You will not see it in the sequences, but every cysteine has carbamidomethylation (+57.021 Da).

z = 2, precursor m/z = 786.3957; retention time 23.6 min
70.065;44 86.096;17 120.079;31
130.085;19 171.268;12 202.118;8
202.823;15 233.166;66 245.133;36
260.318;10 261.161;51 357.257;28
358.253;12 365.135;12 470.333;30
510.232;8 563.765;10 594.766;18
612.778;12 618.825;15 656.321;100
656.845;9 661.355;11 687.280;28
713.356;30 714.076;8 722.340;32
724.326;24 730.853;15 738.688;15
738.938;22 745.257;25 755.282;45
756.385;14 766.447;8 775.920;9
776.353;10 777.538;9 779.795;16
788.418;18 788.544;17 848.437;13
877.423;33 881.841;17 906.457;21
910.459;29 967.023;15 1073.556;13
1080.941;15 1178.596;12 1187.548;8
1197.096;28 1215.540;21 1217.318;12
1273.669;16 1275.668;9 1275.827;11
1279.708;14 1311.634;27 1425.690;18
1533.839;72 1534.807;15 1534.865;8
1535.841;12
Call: no reliable match
Measured neutral mass: 1570.777 Da

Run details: Peptides were produced with trypsin as the protease. Note that fragmentation was by CID.